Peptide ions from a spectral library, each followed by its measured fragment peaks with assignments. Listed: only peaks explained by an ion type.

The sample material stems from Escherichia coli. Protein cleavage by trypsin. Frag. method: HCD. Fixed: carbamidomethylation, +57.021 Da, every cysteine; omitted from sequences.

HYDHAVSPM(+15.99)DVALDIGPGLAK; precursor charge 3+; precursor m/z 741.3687
x=129.103 y=0.31 [y1-H2O]
x=130.087 y=0.08 [y1-NH3]
x=136.076 y=0.25 [imm(Y)]
x=147.113 y=0.21 [y1]
x=185.092 y=0.07 [internal SP]
x=201.122 y=0.07 [y2-NH3]
x=212.103 y=0.09 [internal GPG]
x=218.149 y=0.09 [y2]
x=245.095 y=0.55 [internal PM(+15.99)]
x=277.112 y=0.10 [b4++]
x=301.128 y=0.08 [b2]
x=312.629 y=0.25 [b5++]
x=360.121 y=0.61 [internal PM(+15.99)D]
x=396.674 y=0.19 [b7-H2O++]
x=405.682 y=0.10 [b7++]
x=416.156 y=0.11 [b3]
x=431.193 y=0.12 [internal VSPM(+15.99)]
x=447.155 y=0.45 [internal SPM(+15.99)D]
x=454.207 y=0.10 [b8++]
x=459.190 y=0.10 [internal PM(+15.99)DV]
x=485.309 y=0.53 [y5]
x=527.723 y=0.24 [b9++]
x=542.330 y=0.86 [y6]
x=553.225 y=0.39 [b4]
x=585.237 y=1.00 [b10++]
x=624.247 y=0.44 [b5]
x=634.773 y=0.25 [b11++]
x=655.414 y=0.53 [y7]
x=661.289 y=0.08 [b12-H2O++]
x=670.290 y=0.10 [b12++]
x=695.324 y=0.12 [a6]
x=706.872 y=0.18 [y14++]
x=723.320 y=0.77 [b6]
x=770.444 y=0.54 [y8]
x=792.342 y=0.53 [b7-H2O]
x=810.351 y=0.57 [b7]
x=883.529 y=0.52 [y9]
x=954.558 y=0.93 [y10]
x=1053.612 y=0.12 [y11]
x=1168.638 y=0.19 [y12]
Match confidence: secure, 99%